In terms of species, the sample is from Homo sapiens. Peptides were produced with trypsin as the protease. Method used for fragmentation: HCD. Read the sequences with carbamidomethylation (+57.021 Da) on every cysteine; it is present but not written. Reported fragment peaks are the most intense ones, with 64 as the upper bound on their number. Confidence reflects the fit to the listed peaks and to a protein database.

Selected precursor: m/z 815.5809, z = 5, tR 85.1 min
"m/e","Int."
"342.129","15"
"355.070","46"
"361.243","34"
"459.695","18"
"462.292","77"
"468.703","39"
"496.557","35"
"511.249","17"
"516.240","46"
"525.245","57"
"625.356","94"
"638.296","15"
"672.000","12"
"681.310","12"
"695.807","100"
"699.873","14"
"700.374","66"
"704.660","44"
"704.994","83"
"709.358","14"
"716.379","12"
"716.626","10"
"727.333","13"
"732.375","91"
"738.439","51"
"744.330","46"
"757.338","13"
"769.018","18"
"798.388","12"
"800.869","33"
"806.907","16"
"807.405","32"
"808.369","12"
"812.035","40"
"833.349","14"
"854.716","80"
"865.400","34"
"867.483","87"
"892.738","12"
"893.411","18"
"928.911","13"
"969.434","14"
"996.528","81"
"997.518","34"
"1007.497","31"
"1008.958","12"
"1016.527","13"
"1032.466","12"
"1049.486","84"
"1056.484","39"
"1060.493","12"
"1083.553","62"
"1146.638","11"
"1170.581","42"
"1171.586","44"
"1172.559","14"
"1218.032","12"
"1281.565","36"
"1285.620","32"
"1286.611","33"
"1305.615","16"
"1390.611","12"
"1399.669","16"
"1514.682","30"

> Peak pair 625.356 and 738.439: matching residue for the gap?
Spacing 113.083 -> leucine or isoleucine (L/I), residue mass 113.084.

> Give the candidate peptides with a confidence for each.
{"AHVEHM[Oxidation]QSLPEDPLETSKEEEELNDSSEELYTTIK": 0.99}

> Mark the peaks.
695.807: b(12)²⁺
625.356: y(5)
867.483: y(7)
1049.486: b(9)
996.528: y(8)
854.716: b(22)³⁺
462.292: y(4)
1083.553: y(9)
525.245: b(9)²⁺
738.439: y(6)
744.330: b(13)²⁺
516.240: b(9)-H2O²⁺
1171.586: y(10) isotope
1170.581: y(10)
468.703: b(8)²⁺
1281.565: b(22)²⁺
496.557: b(13)³⁺
865.400: b(15)²⁺
361.243: y(3)
800.869: b(14)²⁺
1285.620: y(11)
459.695: b(8)-H2O²⁺
1399.669: y(12)
638.296: b(11)²⁺
342.129: int PED
1390.611: b(12)
681.310: int PEDPLE
1032.466: b(9)-NH3

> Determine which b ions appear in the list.
b8, b9, b11, b12, b13, b14, b15 and b22.